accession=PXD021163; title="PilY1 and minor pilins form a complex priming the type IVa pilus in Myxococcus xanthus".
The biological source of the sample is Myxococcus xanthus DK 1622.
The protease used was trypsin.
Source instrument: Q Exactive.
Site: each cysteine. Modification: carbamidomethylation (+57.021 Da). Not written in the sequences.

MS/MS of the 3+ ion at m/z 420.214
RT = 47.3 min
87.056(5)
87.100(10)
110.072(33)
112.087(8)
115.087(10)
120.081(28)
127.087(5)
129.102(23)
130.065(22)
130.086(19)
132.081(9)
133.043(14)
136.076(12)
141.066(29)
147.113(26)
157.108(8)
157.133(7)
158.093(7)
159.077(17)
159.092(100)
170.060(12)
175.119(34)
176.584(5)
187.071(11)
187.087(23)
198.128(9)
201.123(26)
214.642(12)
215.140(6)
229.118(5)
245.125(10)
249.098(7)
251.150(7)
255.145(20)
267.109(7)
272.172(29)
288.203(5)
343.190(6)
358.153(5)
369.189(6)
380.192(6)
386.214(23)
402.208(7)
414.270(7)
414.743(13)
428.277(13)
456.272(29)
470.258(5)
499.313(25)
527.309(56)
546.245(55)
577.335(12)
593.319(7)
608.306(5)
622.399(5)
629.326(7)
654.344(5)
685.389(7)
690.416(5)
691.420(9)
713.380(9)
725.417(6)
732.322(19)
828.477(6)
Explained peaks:
  87.056 immonium N
  112.087 immonium R-NH3
  133.043 immonium C(cam)
  157.108 y1-H2O
  158.093 y1-NH3
  159.092 immonium W
  175.119 y1
  255.145 y2-NH3
  272.172 y2
  343.190 b2
  358.153 y5-NH3(2+)
  369.189 y3-NH3
  386.214 y3
  428.277 a3
  456.272 b3
  499.313 a4
  527.309 b4
  546.245 y4
  732.322 y5
Best hit: RWLAWCNPR, near certain
Chemical formula: C57H83N19O12S | Calculated mass: 1257.6189 Da | Source protein: Alpha-1,4 glucan phosphorylase (glgP, Q1D055) | Species: Myxococcus xanthus | Precursor neutral mass: 1257.620 Da